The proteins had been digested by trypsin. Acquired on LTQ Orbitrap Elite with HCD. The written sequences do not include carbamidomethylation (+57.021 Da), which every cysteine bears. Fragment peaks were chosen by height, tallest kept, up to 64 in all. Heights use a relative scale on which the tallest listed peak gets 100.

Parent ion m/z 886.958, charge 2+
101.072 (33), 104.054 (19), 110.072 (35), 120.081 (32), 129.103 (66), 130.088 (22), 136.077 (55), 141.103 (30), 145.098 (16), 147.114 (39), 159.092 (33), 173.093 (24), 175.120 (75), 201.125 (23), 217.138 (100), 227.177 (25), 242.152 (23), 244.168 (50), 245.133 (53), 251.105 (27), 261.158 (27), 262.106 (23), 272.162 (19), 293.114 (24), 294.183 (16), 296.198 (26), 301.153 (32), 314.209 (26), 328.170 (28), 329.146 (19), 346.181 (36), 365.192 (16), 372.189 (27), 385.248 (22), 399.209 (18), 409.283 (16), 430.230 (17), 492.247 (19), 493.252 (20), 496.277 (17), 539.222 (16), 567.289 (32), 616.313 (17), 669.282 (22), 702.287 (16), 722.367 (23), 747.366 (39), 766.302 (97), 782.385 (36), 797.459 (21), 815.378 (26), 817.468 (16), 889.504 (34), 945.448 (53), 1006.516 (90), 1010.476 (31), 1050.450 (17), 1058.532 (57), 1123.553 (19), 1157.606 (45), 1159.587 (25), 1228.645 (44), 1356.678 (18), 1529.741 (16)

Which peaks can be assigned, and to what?
mz,ion
147.114,y1
244.168,y2
430.230,y4
567.289,y5
782.385,y7
945.448,y8
1058.532,y9
1157.606,y10
1228.645,y11
1356.678,y12
245.133,b2
346.181,b3
616.313,b6
1529.741,b14
129.103,y1-18
130.088,y1-17
328.170,b3-18
399.209,b4-18
217.138,a2
301.153,internal TAQ
372.189,internal TAQA
492.247,internal LYSQ
101.072,immonium Q
104.054,immonium M
110.072,immonium H
136.077,immonium Y

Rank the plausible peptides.
MITAQAVLYSQHGEPK
P(correct): 0.99